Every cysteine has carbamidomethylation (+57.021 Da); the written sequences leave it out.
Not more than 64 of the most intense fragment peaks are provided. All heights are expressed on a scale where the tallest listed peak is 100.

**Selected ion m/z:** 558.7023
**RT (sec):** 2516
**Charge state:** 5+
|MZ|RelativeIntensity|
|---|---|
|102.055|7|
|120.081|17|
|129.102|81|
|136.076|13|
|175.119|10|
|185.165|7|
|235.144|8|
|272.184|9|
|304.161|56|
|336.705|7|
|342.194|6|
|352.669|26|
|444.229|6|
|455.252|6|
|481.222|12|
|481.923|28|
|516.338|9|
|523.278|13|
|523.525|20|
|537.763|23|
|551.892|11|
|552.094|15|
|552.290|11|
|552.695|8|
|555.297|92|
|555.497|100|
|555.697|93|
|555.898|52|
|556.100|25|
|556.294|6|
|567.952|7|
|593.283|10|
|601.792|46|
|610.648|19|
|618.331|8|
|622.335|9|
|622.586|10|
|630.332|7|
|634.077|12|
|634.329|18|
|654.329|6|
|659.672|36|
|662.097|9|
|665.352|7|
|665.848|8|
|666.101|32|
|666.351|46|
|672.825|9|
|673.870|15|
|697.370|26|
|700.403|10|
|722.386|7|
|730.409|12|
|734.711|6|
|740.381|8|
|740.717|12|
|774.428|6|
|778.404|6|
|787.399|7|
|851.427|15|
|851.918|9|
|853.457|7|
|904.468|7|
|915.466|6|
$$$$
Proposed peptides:
#1 KKSNLELFKEELKQIQEERDER, 99%
PTMs: none
Theoretical neutral mass: 2788.4719 Da
Mass error: +1.1 ppm
Intensity explained: 69%
Source protein: U2 snRNP-associated SURP motif-containing protein (U2SURP, O15042)
Location: 200-221
Protein's organism: Homo sapiens
Measured neutral mass: 2788.475 Da
Matched peaks: 102.055 imm. E, 120.081 imm. F, 129.102 b2++, 175.119 y1, 304.161 y2, 342.194 b6-NH3++, 352.669 y5++, 444.229 y10+++, 481.222 y7++, 481.923 y11+++, 537.763 y8++, 555.297 prec-NH3^5, 555.497 prec-NH3^5 isotope, 555.697 prec-NH3^5 2nd isotope, 555.898 prec-NH3^5 3rd isotope, 567.952 y13+++, 593.283 y9-NH3++, 601.792 y9++, 610.648 y14+++, 659.672 y15+++, 665.352 b11-NH3++, 665.848 y10++, 673.870 b11++, 697.370 y16+++, 700.403 b6, 722.386 y11++, 730.409 b12++, 740.381 y17+++, 740.717 y17+++ isotope, 851.427 y13++, 915.466 y14++

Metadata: The sample was obtained from Homo sapiens. Experimental condition: strain: HEK293T; medium: DMEM with 10% fetal calf serum and 2 mM glutamine; method: Q Exactive, HCD, label-free. The protease here was trypsin. Fragmentation = HCD.